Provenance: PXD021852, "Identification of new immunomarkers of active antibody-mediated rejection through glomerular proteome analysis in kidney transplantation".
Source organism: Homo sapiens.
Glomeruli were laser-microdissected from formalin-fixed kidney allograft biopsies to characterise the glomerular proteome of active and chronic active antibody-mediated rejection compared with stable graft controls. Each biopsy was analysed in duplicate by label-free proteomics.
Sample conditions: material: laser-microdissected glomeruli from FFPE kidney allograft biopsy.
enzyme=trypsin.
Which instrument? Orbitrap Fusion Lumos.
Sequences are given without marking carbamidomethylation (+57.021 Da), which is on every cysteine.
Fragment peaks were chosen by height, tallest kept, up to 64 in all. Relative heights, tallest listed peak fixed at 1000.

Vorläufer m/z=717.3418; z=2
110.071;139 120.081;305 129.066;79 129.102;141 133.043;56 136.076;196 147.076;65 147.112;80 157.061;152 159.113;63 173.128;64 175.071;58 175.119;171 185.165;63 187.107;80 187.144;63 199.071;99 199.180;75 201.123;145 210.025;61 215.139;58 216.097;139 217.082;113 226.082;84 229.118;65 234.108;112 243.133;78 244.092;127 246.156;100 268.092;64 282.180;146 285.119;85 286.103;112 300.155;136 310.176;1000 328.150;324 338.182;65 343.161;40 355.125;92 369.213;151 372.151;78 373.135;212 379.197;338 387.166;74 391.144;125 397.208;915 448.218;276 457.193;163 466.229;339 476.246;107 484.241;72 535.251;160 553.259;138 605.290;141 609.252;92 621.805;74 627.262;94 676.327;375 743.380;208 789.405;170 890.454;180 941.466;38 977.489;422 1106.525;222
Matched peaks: 175.119: y1; 246.156: y2; 476.246: y4; 605.290: y5; 676.327: y6; 789.405: y7; 890.454: y8; 977.489: y9; 1106.525: y10; 328.150: b3; 457.193: b4; 627.262: b6-H2O; 300.155: a3
Top candidate: [+27.9949]-DALESTLAETEAR (85%)
Formula: C58H96N16O26
Calculated monoisotopic mass: 1432.6682 Da
Matched intensity: 25%
Protein match: Keratin, type I cuticular Ha5 (KRT35, Q92764)
Location: 335-347